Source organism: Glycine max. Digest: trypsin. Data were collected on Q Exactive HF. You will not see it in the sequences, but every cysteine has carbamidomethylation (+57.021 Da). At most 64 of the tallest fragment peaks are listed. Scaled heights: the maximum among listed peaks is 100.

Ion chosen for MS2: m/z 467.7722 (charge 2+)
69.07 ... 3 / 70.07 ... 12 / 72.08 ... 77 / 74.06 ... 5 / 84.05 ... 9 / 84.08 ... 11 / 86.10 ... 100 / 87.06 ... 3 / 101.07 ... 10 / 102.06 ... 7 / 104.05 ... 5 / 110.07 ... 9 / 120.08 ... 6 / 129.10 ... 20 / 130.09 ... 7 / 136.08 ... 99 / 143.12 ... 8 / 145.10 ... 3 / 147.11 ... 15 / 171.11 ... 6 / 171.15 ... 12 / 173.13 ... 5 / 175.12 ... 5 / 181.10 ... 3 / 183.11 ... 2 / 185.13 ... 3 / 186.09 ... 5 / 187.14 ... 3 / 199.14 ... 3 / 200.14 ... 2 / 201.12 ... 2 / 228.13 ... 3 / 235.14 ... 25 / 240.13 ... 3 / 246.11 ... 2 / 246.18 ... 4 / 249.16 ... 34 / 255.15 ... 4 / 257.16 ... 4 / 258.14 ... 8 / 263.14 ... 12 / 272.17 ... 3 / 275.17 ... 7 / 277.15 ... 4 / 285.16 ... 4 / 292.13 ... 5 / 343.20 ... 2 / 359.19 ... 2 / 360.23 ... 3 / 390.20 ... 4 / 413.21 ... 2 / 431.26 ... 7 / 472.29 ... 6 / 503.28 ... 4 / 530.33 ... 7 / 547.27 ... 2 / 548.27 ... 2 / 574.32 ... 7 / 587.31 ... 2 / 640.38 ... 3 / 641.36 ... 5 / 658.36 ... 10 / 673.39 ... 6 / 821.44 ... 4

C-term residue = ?
K (lysine).

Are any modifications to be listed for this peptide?
The answer is no.

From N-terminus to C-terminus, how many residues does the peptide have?
8 residues in total.

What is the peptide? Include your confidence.
* IYQVANVK - 99%

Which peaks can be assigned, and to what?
[(72.08, "imm V"), (84.05, "imm Q-NH3"), (84.08, "imm K-NH3"), (86.10, "imm L/I"), (87.06, "imm N"), (101.07, "imm Q"), (129.10, "y(1)-H2O"), (130.09, "y(1)-NH3"), (136.08, "imm Y"), (143.12, "int(VA-CO)"), (147.11, "y(1)"), (171.11, "int(VA)"), (186.09, "int(AN)"), (200.14, "int(QV-CO)"), (228.13, "int(QV)"), (246.18, "y(2)"), (249.16, "a(2)"), (277.15, "b(2)"), (285.16, "int(VAN)"), (292.13, "int(YQ)"), (343.20, "y(3)-NH3"), (413.21, "int(QVAN)"), (431.26, "y(4)"), (530.33, "y(5)"), (641.36, "y(6)-NH3")]
Probable co-eluting peptide: VYVAIDQK, charge 2, m/z 468.26; its peaks: b(2) 263.14, y(2) 275.17, y(3) 390.20, y(4) 503.28, y(5) 574.32, y(6) 673.39